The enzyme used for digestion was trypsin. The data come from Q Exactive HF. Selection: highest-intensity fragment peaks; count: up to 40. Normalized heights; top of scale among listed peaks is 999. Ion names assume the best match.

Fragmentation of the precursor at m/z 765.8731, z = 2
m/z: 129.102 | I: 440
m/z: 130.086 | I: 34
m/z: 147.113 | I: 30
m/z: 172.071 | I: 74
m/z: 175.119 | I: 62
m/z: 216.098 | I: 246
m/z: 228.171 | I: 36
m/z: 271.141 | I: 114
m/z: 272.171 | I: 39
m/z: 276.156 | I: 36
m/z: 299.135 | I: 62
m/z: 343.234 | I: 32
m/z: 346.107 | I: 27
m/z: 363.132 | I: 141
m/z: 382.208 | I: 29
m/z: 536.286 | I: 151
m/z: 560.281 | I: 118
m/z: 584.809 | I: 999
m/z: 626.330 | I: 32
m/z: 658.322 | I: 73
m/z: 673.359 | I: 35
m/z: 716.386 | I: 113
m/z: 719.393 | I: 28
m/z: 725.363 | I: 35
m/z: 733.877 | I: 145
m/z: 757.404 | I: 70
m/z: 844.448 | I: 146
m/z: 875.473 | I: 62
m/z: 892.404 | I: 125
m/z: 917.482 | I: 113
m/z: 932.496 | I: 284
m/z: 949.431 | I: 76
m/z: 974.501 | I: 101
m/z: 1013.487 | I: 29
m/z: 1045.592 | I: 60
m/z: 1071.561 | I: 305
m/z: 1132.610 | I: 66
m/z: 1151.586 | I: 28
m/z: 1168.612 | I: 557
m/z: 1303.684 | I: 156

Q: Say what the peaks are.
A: 175.119 = y1 | 216.098 = b2 | 272.171 = y2 | 299.135 = b3-CH4SO | 346.107 = b3-NH3 | 363.132 = b3 | 536.286 = y10++ | 560.281 = y5 | 584.809 = y11++ | 626.330 = y12-CH4SO++ | 658.322 = y12++ | 673.359 = y6 | 733.877 = p-CH4SO++ | 917.482 = y8 | 974.501 = y9 | 1071.561 = y10 | 1151.586 = y11-NH3 | 1168.612 = y11

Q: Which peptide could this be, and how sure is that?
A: TNM(ox)PPGPFISSNPR
Reliability: 99%

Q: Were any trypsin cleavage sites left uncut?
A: No, none.

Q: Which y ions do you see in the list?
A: y1, y2, y5, y6, y8, y9, y10, y11 and y12.

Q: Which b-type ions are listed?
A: b2 and b3.